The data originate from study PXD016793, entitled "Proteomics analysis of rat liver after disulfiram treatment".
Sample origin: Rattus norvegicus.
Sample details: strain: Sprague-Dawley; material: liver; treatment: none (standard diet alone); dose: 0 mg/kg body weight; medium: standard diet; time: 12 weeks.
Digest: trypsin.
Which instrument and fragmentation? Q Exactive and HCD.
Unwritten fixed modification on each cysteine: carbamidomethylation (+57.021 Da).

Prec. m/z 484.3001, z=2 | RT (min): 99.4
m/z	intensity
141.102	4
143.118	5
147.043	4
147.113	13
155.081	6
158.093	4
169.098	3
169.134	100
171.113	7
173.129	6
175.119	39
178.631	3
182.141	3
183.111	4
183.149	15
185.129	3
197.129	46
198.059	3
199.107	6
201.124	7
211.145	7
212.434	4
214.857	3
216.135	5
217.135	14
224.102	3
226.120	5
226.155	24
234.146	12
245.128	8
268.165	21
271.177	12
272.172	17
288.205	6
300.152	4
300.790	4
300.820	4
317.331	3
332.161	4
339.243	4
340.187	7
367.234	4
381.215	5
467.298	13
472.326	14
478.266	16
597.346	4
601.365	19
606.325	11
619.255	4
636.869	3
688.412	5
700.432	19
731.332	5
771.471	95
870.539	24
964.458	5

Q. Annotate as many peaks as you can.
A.
175.119  y1 +R
288.205  y2 +L
472.326  y4 +AL
601.365  y5 +E
700.432  y6 +V
771.471  y7 +A
870.539  y8 +V
197.129  b2 +PV
268.165  b3 +A
367.234  b4 +V
158.093  y1-NH3
271.177  y2-NH3
478.266  b5-H2O
169.134  a2
143.118  internal VA-CO
171.113  internal VA
185.129  internal AL

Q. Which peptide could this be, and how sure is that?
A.
  PVAVEALLR, confident, 99%

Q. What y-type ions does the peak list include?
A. y1, y2, y4, y5, y6, y7 and y8.